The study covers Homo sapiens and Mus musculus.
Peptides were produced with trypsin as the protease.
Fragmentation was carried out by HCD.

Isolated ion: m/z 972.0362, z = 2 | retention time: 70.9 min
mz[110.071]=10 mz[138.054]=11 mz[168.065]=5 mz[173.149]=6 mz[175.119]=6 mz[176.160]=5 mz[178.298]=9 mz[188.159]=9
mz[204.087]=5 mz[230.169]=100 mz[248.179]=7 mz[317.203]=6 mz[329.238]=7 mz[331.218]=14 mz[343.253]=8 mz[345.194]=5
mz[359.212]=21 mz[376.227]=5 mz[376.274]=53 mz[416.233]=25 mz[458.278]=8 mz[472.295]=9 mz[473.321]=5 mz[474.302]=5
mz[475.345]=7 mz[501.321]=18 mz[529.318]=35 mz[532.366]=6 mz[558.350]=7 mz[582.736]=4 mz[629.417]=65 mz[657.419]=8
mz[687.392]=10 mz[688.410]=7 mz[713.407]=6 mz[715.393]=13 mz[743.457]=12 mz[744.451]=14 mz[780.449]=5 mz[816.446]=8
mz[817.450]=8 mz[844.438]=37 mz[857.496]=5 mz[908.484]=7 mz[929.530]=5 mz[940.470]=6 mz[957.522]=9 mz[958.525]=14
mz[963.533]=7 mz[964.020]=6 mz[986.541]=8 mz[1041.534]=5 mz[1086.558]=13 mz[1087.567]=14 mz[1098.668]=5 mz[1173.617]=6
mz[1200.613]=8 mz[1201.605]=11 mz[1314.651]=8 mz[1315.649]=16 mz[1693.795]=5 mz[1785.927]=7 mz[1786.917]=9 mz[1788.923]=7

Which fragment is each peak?
230.169 whole tag, 331.218 a_1, 359.212 b_1, 376.274 y_1, 416.233 b_2, 475.345 y_2, 501.321 a_3, 529.318 b_3, 532.366 y_3, 629.417 y_4, 715.393 b_4, 743.457 y_5, 816.446 a_5, 844.438 b_5, 857.496 y_6, 929.530 a_6, 957.522 b_6, 986.541 y_7, 1086.558 b_7, 1087.567 b_7 M+1, 1200.613 b_8, 1314.651 b_9

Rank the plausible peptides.
1. [+229.1629]-EGLWEIENNPGVK[+229.1629], 99%

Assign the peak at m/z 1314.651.
m/z: 1314.651 | Ion: b_9 | Description: the first 9 residues (EGLWEIENN), charge 1+

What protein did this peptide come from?
Hepatoma-derived growth factor-related protein 3 (HDGFL3, Q9Y3E1, Homo sapiens), residues 83 to 95; number of other genes with the same peptide: 1.

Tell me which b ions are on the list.
b1, b2, b3, b4, b5, b6, b7, b8 and b9.

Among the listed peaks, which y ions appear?
y1, y2, y3, y4, y5, y6 and y7.